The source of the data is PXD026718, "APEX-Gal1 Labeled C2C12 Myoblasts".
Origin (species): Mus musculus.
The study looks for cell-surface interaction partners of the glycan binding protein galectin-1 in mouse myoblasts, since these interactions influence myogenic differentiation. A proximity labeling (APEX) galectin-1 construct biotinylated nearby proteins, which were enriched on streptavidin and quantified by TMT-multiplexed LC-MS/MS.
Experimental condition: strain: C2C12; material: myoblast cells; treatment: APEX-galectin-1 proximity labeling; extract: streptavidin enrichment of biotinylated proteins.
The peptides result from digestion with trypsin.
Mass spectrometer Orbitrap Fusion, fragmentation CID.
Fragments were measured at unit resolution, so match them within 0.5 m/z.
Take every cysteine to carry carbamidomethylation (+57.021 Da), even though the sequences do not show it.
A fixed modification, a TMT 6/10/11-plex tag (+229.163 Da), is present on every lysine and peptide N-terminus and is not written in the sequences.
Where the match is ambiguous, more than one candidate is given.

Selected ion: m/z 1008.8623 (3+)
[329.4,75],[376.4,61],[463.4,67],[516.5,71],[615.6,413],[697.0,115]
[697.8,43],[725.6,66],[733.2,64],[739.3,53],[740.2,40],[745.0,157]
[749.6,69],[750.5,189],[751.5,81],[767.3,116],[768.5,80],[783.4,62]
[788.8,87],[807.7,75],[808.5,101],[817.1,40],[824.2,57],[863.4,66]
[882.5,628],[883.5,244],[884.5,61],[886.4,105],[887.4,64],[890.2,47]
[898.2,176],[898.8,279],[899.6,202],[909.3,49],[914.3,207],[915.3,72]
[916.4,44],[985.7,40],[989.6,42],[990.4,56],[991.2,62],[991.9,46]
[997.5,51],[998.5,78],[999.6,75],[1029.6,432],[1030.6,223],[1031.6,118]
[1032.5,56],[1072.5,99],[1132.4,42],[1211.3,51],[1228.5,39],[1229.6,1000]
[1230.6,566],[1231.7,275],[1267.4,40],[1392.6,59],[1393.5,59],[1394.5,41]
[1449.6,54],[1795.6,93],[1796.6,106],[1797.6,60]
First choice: VPAGSAAVFPCMASGYPTPAITWSK
P(correct): 99%
Modifications: only the fixed ones | Monoisotopic mass: 3023.5655 Da | Intensity explained: 63%
Peak annotations: 376.4 y1 +K, 463.4 y2 +S, 750.5 y4 +TW, 863.4 y5 +I, 1031.6 y7 +PA, 516.5 y7^2+, 1229.6 y9 +PT, 615.6 y9^2+, 697.0 y10^2+ +Y, 725.6 y11^2+ +G, 998.5 y16^2+, 783.4 b7, 882.5 b8 +V, 1029.6 b9 +F, 745.0 b13^2+, 788.8 b14^2+ +S, 817.1 b15^2+ +G, 898.8 b16^2+ +Y, 997.5 b18^2+ +PT, 1072.5 y17^2+ or b20-H2O^2+, 751.5 y4 M+1, 883.5 b8 M+1, 1030.6 b9 M+1, 1032.5 y7 M+1, 1230.6 y9 M+1